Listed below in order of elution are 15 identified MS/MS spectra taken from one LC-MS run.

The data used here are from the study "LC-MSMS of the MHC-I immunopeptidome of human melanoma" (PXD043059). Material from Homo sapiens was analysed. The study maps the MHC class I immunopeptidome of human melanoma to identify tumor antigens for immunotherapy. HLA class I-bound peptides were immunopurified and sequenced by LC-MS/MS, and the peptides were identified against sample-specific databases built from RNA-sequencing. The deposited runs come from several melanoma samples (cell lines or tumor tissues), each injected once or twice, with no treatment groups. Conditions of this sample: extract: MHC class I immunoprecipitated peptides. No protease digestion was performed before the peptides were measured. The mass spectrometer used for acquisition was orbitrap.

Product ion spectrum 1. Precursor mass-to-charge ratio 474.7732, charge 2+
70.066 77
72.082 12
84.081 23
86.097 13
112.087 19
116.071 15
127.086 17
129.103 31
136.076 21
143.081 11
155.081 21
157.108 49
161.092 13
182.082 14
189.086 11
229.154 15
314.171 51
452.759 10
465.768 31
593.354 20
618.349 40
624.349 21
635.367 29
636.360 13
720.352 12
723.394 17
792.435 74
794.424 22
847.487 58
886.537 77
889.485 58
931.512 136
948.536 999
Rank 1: RPAPGRPPT
Estimated probability: 90%
Modified residues: none
Precursor error: +1.8 ppm
Source protein: Soluble calcium-activated nucleotidase 1 (CANT1, Q8WVQ1)
Organism: Homo sapiens
Labelled peaks:
mz,ion
70.066,imm P
112.087,imm R-NH3
314.171,y3
465.768,precursor-H2O(2+)
618.349,b6-NH3
624.349,y6
635.367,b6
792.435,y8
948.536,precursor

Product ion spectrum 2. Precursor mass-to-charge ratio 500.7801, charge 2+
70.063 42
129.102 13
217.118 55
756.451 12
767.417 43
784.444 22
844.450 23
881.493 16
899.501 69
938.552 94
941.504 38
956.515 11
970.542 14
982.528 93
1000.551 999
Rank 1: RPRSLSSPT
Estimated probability: 90%
Modified residues: none
Precursor error: -0.5 ppm
Source protein: E3 ubiquitin-protein ligase NEDD4-like (NEDD4L, Q96PU5)
Organism: Homo sapiens
Labelled peaks:
mz,ion
70.063,imm P
217.118,y2
756.451,a7
767.417,b7-NH3
784.444,b7
844.450,y8
881.493,b8
1000.551,precursor

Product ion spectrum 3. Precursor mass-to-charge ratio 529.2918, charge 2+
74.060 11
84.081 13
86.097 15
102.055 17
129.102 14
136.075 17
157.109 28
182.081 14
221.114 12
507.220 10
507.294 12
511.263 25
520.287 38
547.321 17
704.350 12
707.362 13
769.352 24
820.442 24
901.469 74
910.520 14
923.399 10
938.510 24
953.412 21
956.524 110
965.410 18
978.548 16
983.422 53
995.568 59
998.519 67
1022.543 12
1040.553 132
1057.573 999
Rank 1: RPAADRGLTT
Estimated probability: 90%
Modified residues: none
Precursor error: +1.4 ppm
Source protein: Amyloid-beta precursor protein (APP, P05067)
Organism: Homo sapiens
Labelled peaks:
mz,ion
74.060,imm T
86.097,imm L/I
102.055,y1-H2O
221.114,y2
511.263,b5
520.287,precursor-H2O(2+)
547.321,y5
707.362,b7-NH3
820.442,b8-NH3
901.469,y9
910.520,a9
938.510,b9
1057.573,precursor

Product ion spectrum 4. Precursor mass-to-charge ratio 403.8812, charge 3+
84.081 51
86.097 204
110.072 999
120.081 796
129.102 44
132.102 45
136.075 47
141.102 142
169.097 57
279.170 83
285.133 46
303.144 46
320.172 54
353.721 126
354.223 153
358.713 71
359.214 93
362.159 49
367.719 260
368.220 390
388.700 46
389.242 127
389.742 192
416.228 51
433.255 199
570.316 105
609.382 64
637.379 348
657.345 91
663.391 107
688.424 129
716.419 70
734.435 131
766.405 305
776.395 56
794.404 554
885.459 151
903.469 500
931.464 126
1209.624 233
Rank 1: RYLHSHHFL
Estimated probability: 99%
Modified residues: none
Precursor error: +1.2 ppm
Source protein: Protein virilizer homolog (VIRMA, Q69YN4)
Organism: Homo sapiens
Labelled peaks:
mz,ion
86.097,imm L/I
110.072,imm H
120.081,imm F
132.102,y1
136.075,imm Y
279.170,y2
285.133,internal-HF
303.144,b2-NH3
320.172,b2
362.159,internal-HSH
388.700,b6-H2O(2+)
416.228,y3
433.255,b3
570.316,b4
657.345,b5
766.405,a6
776.395,b6-H2O
794.404,b6
903.469,a7
931.464,b7
1209.624,precursor

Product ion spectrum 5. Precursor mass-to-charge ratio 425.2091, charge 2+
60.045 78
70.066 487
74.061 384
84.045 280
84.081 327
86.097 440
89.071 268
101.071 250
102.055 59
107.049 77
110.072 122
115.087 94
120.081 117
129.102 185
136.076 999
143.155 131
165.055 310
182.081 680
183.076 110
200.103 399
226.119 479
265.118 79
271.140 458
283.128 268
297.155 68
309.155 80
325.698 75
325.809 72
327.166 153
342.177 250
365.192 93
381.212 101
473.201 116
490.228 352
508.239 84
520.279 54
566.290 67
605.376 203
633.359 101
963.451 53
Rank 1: AQAAPQTY
Estimated probability: 99%
Modified residues: none
Precursor error: +1.0 ppm
Source protein: DNA excision repair protein ERCC-1 (ERCC1, P07992)
Organism: Homo sapiens
Labelled peaks:
mz,ion
70.066,imm P
74.061,imm T
84.045,imm Q-NH3
101.071,imm Q
136.076,imm Y
182.081,y1
183.076,b2-NH3
200.103,b2
226.119,internal-PQ
265.118,y2-H2O
271.140,b3
283.128,y2
297.155,internal-APQ
309.155,internal-PQT-H2O
327.166,internal-PQT
342.177,b4
490.228,y4-H2O
508.239,y4

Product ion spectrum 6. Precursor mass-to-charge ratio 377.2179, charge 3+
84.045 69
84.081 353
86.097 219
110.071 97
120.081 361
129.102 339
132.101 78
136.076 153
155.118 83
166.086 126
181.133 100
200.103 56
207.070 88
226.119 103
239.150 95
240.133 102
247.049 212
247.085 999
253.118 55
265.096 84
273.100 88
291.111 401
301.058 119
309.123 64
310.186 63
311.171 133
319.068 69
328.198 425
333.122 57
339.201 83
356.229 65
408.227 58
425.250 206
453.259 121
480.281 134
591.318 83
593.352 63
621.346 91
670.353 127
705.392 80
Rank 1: KQAPPQKVSF
Estimated probability: 99%
Modified residues: none
Precursor error: +2.4 ppm
Source protein: WD repeat-containing protein 31 (WDR31, Q8NA23)
Organism: Homo sapiens
Labelled peaks:
mz,ion
84.045,imm Q-NH3
84.081,imm K-NH3
120.081,b2-H2O(2+)
166.086,y1
239.150,b2-H2O
240.133,b2-NH3
253.118,y2
310.186,b3-H2O
311.171,b3-NH3
328.198,b3
356.229,internal-QKV
408.227,b4-NH3
425.250,b4
480.281,y4
591.318,y5-NH3
705.392,y6

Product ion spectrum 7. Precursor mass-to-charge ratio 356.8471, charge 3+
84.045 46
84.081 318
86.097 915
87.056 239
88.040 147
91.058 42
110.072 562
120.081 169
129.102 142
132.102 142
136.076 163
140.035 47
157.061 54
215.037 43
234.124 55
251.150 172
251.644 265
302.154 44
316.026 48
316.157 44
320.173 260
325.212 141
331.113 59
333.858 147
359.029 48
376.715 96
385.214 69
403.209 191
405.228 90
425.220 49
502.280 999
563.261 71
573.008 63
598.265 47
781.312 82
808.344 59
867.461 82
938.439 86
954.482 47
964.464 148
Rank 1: NSDLHPMRV
Estimated probability: 99%
Modified residues: none
Precursor error: +1.2 ppm
Source protein: Serine/threonine-protein kinase 25 (STK25, O00506)
Organism: Homo sapiens
Labelled peaks:
mz,ion
86.097,imm L/I
87.056,a1
88.040,imm D
110.072,imm H
251.150,internal-LH
251.644,y4(2+)
320.173,y5(2+)
376.715,y6(2+)
405.228,y3
425.220,y7-H2O(2+)
502.280,y4
954.482,y8

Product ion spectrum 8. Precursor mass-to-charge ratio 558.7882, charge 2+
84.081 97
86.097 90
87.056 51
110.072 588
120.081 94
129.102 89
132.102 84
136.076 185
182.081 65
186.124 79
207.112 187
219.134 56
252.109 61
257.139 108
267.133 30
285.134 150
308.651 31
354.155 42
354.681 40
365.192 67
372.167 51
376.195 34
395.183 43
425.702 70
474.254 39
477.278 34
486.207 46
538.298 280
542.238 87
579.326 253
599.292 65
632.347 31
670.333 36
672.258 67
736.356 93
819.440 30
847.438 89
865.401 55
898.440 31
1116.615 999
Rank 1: HFQEKVESL
Estimated probability: 99%
Modified residues: none
Precursor error: +0.6 ppm
Source protein: Amyloid-beta precursor protein (APP, P05067)
Organism: Homo sapiens
Labelled peaks:
mz,ion
84.081,imm K-NH3
86.097,imm L/I
110.072,imm H
120.081,imm F
132.102,y1
219.134,y2
257.139,a2
285.134,b2
376.195,b6-H2O(2+)
395.183,b3-H2O
542.238,b4
670.333,b5
898.440,b7
Probable co-eluting peptide: SFHNIHNTF/2 at m/z 558.77, with y2 267.133, b3 372.167, b4 486.207, b5 599.292, b6 736.356

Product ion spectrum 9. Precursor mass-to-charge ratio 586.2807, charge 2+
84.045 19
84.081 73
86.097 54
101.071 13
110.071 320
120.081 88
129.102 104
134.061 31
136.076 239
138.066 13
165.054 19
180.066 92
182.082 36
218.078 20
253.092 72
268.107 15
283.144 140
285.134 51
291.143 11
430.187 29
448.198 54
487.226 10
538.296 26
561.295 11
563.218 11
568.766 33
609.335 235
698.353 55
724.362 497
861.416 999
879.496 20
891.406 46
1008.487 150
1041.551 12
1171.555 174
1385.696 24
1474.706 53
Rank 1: YFHDATRVY
Estimated probability: 99%
Modified residues: none
Precursor error: +0.9 ppm
Source protein: Aurora kinase A (AURKA, O14965)
Organism: Homo sapiens
Labelled peaks:
mz,ion
110.071,imm H
120.081,imm F
136.076,imm Y
182.082,y1
253.092,internal-HD
283.144,a2
285.134,internal-FH
430.187,b3-H2O
448.198,b3
487.226,b8-NH3(2+)
538.296,y4
563.218,b4
609.335,y5
724.362,y6
861.416,y7
891.406,b7
1008.487,y8
1171.555,precursor

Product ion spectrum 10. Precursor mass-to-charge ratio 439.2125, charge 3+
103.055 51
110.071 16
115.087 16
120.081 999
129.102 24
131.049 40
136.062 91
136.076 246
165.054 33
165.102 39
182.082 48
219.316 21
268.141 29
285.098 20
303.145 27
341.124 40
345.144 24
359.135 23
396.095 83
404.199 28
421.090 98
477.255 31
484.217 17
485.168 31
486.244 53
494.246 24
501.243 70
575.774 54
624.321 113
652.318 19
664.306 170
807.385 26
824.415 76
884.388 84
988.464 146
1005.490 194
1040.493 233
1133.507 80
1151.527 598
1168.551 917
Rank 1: FQRGYYRYY
Estimated probability: 99%
Modified residues: none
Precursor error: +0.8 ppm
Source protein: ATP synthase F(0) complex subunit f, mitochondrial (ATP5MF, P56134)
Organism: Homo sapiens
Labelled peaks:
mz,ion
120.081,imm F
136.076,imm Y
182.082,y1
345.144,y2
484.217,y3-NH3
486.244,b7(2+)
501.243,y3
624.321,a5
652.318,b5
664.306,y4
884.388,y6
1040.493,y7
1151.527,y8-NH3
1168.551,y8

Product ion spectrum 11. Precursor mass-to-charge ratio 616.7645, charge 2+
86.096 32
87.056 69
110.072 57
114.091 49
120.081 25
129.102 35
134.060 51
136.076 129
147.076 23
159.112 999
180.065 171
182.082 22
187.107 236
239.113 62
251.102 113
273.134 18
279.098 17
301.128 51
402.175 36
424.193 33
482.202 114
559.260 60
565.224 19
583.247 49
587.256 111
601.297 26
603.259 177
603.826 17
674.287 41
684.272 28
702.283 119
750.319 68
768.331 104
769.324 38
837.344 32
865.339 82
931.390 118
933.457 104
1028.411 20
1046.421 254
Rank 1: SVDYGQTHYY
Estimated probability: 99%
Modified residues: none
Precursor error: -0.1 ppm
Source protein: Protein Smaug homolog 1 (SAMD4A, Q9UPU9)
Organism: Homo sapiens
Labelled peaks:
mz,ion
110.072,imm H
136.076,imm Y
159.112,a2
182.082,y1
187.107,b2
239.113,internal-TH
251.102,internal-DY-CO
273.134,internal-HY-CO
279.098,internal-DY
301.128,internal-HY
402.175,internal-THY
424.193,internal-GQTH
482.202,y3
583.247,y4
750.319,y6-H2O
768.331,y6
931.390,y7
1028.411,y8-H2O
1046.421,y8

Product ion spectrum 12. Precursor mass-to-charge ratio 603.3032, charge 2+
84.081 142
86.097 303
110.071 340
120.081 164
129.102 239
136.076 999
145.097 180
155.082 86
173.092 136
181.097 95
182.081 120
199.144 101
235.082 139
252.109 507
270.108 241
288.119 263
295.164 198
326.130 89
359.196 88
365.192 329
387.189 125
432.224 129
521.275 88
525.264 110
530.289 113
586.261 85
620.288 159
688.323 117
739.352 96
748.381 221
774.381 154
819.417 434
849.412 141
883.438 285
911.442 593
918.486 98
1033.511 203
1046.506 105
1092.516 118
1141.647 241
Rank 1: ATDVAKGMHYL
Estimated probability: 99%
Modified residues: none
Precursor error: +0.7 ppm
Source protein: Mitogen-activated protein kinase kinase kinase 20 (MAP3K20, Q9NYL2)
Organism: Homo sapiens
Labelled peaks:
mz,ion
84.081,imm K-NH3
86.097,imm L/I
110.071,imm H
136.076,imm Y
145.097,a2
155.082,b2-H2O
173.092,b2
270.108,b3-H2O
288.119,b3
295.164,y2
326.130,internal-GMH
387.189,b4
432.224,y3
620.288,y5
748.381,y6
774.381,b8
819.417,y7
911.442,b9
918.486,y8
1033.511,y9

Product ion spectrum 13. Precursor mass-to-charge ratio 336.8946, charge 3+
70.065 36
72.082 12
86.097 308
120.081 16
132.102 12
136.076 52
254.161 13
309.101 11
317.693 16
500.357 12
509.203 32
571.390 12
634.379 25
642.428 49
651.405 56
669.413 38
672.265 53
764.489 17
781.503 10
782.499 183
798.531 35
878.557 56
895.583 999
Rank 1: LPRAAVRIL
Estimated probability: 99%
Modified residues: none
Precursor error: +1.6 ppm
Source protein: Solute carrier organic anion transporter family member 5A1 (SLCO5A1, Q9H2Y9)
Organism: Homo sapiens
Labelled peaks:
mz,ion
70.065,imm P
72.082,imm V
86.097,imm L/I
132.102,y1
254.161,internal-PR
500.357,y4
571.390,y5
642.428,y6
651.405,internal-PRAAVR
764.489,b7
781.503,y7-NH3
798.531,y7
878.557,y8-NH3
895.583,y8

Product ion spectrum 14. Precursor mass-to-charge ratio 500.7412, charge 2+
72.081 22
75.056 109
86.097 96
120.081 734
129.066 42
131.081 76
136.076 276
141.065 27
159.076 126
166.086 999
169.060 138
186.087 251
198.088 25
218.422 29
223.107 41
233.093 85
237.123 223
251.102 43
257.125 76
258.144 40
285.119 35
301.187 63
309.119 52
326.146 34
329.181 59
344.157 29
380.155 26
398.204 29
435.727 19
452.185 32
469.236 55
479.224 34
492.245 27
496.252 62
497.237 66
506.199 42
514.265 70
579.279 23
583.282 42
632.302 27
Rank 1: GQASGLYSAF
Estimated probability: 99%
Modified residues: none
Precursor error: +1.7 ppm
Source protein: Transcription factor SOX-10 (SOX10, P56693)
Organism: Homo sapiens
Labelled peaks:
mz,ion
86.097,imm L/I
120.081,imm F
131.081,internal-AS-CO
136.076,imm Y
141.065,internal-AS-H2O
159.076,internal-AS
166.086,y1
169.060,b2-NH3
186.087,b2
223.107,internal-YS-CO
233.093,internal-YS-H2O
237.123,y2
251.102,internal-YS
257.125,b3
258.144,internal-SGL
326.146,b4-H2O
329.181,internal-ASGL
344.157,b4
496.252,b6-H2O
497.237,b6-NH3
514.265,b6

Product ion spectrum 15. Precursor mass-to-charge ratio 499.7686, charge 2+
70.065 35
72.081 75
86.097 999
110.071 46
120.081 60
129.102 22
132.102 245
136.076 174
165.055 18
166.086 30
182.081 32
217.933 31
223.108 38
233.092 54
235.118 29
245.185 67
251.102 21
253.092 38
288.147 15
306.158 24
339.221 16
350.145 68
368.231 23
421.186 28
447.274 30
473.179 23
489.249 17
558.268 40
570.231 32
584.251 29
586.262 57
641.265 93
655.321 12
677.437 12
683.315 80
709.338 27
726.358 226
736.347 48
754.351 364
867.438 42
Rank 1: APHDYGLIL
Estimated probability: 99%
Modified residues: none
Precursor error: -0.6 ppm
Source protein: Protein SEC13 homolog (SEC13, P55735)
Organism: Homo sapiens
Labelled peaks:
mz,ion
70.065,imm P
86.097,imm L/I
110.071,imm H
132.102,y1
136.076,imm Y
235.118,internal-PH
245.185,y2
253.092,internal-HD
288.147,b3-H2O
306.158,b3
350.145,internal-PHD
421.186,b4
473.179,internal-HDYG
570.231,internal-PHDYG
584.251,b5
641.265,b6
683.315,internal-PHDYGL
726.358,a7
736.347,b7-H2O
754.351,b7
867.438,b8